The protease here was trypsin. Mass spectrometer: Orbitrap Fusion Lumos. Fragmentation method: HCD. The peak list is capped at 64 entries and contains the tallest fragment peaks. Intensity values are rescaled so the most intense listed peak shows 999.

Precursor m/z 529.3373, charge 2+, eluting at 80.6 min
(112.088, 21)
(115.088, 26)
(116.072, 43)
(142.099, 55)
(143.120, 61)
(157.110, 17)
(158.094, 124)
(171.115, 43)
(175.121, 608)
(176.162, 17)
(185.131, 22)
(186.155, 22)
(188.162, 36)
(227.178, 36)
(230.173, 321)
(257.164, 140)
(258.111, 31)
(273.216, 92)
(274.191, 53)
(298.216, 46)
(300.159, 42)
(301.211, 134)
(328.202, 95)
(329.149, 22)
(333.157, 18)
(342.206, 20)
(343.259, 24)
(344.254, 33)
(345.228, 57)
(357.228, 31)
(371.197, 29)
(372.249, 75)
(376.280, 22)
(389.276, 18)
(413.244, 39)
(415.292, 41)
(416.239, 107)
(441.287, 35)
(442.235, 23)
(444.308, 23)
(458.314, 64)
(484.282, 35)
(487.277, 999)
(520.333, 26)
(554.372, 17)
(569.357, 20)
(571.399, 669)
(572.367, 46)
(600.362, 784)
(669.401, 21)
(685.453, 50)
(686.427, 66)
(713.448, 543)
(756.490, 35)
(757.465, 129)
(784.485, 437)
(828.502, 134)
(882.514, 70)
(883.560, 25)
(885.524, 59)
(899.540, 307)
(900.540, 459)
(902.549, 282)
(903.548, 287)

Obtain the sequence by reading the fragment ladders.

At charge 2+, a precursor m/z of 529.3373 gives a neutral mass of 1056.660 Da.

Reading the y ions from the C-terminus, with water plus a proton (19.018) as the start:
y1 175.121: +156.103 = R
y2 274.191: +99.070 = V
y3 345.228: +71.037 = A
y4 458.314: +113.086 = L/I
y5 571.399: +113.085 = L/I
y6 686.427: +115.028 = D
y7 757.465: +71.038 = A
Final y -> MH+: 300.20 = A with the terminal +229.16

b series from the N-terminal end, starting value H+ (1.007):
b1 301.211: +300.204 = A with the terminal +229.16
b2 372.249: +71.038 = A
b3 487.277: +115.028 = D
b4 600.362: +113.085 = L/I
b5 713.448: +113.086 = L/I
b6 784.485: +71.037 = A
b7 883.560: +99.075 = V
From the end of the b ladder to the whole peptide (MH+, less water): 156.10 = R

The matching peptide is [+229.1629]-AADILAVR; 1056.649 Da is its calculated mass. Telling L from I takes more than these masses.

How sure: 0.99
Ion assignments: 175.12 y1 +R; 274.19 y2 +V; 345.23 y3 +A; 458.31 y4 +L; 571.40 y5 +I; 686.43 y6 +D; 757.47 y7 +A; 301.21 b1 +[+229.1629]-A; 372.25 b2 +A; 487.28 b3 +D; 600.36 b4 +I; 713.45 b5 +L; 784.49 b6 +A; 883.56 b7 +V; 157.11 y1-H2O; 158.09 y1-NH3; 257.16 y2-NH3; 328.20 y3-NH3; 441.29 y4-NH3; 554.37 y5-NH3; 669.40 y6-NH3; 273.22 a1; 344.25 a2; 572.37 a4; 685.45 a5; 756.49 a6; 520.33 p-H2O++; 143.12 internal AV-CO; 171.12 internal AV; 185.13 internal LA; 227.18 internal IL; 298.22 internal ILA; 300.16 internal ADI; 342.21 internal DIL; 413.24 internal ADIL; 112.09 Imm-R-NH3; 230.17 tag ion